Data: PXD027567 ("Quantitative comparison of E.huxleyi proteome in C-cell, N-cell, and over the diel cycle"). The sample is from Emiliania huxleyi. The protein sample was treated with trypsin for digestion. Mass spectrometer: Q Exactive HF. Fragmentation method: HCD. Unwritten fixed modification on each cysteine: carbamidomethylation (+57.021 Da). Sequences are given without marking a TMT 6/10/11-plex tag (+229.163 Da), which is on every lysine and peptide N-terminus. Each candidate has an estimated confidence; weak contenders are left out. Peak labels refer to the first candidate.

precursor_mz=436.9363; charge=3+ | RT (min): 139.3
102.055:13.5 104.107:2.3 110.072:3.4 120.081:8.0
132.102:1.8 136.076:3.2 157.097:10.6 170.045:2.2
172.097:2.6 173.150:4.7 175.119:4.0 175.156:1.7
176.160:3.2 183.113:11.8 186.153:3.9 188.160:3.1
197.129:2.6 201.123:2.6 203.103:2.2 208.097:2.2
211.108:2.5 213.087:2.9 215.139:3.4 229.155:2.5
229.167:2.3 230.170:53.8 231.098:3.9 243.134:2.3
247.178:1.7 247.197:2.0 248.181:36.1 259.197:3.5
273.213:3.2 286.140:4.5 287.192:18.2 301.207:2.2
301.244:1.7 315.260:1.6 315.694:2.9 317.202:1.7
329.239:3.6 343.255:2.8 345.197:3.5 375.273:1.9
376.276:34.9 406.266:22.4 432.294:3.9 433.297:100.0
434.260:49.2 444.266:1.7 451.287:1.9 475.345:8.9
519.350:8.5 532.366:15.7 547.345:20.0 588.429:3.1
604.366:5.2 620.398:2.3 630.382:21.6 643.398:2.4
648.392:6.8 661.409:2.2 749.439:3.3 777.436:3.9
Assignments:
* 102.055 = immonium E
* 120.081 = immonium F
* 157.097 = int VG
* 197.129 = int LT-H2O
* 203.103 = int TE-CO
* 213.087 = int TE-H2O
* 215.139 = int LT
* 230.170 = tag ion
* 231.098 = int TE
* 259.197 = a(1)
* 286.140 = int EVG
* 287.192 = b(1)
* 376.276 = y(1)
* 406.266 = a(2)
* 433.297 = y(2)
* 434.260 = b(2)
* 519.350 = a(3)
* 532.366 = y(3)
* 547.345 = b(3)
* 620.398 = a(4)
* 630.382 = b(4)-H2O
* 643.398 = y(4)-H2O
* 648.392 = b(4)
* 661.409 = y(4)
* 749.439 = a(5)
* 777.436 = b(5)
Candidate peptides:
1) GFLTEVGK: 0.99
Mods: only the fixed ones
Elemental formula: C55[13C]8H103N11[15N]2O16
Calculated monoisotopic mass: 1307.7855 Da
Precursor error: +1.2 ppm
Intensity explained: 73%
Observed mass: 1307.787 Da